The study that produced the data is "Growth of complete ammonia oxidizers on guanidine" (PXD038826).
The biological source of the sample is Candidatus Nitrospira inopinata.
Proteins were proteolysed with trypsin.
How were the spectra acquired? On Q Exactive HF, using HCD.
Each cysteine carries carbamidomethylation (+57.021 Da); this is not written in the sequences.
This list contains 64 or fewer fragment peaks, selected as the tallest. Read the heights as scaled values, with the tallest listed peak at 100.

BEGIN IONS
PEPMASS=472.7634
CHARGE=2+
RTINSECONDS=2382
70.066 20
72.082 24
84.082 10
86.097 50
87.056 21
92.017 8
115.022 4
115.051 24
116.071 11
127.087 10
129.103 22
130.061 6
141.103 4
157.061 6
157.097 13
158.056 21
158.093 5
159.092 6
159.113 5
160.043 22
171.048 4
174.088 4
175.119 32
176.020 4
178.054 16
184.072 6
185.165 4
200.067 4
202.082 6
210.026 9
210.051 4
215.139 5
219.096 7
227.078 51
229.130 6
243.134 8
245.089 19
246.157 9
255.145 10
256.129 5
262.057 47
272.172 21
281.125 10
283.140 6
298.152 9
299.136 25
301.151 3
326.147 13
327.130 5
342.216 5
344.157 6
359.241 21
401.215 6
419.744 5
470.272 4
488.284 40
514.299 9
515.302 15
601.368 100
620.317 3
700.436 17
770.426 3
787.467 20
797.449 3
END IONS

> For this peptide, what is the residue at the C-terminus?
Arginine (R).

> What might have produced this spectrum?
[+43.0058]-NSVIELAR
Match confidence: 90%

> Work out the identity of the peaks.
imm V (72.08) | imm L/I (86.10) | imm N (87.06) | a1 (130.06) | b1 (158.06) | y1-NH3 (158.09) | y1 (175.12) | int IE-CO (215.14) | b2-H2O (227.08) | y2-NH3 (229.13) | int IE (243.13) | b2 (245.09) | y2 (246.16) | b3-H2O (326.15) | b3-NH3 (327.13) | y3-NH3 (342.22) | b3 (344.16) | y3 (359.24) | y4-H2O (470.27) | y4 (488.28) | y5 (601.37) | y6 (700.44) | y7 (787.47)

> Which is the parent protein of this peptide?
Branched-chain-amino-acid aminotransferase (ilvE, A0A0S4KZS2), residues 221 to 228.

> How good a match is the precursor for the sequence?
Since the calculated m/z is 472.7616, the error works out to +3.8 ppm.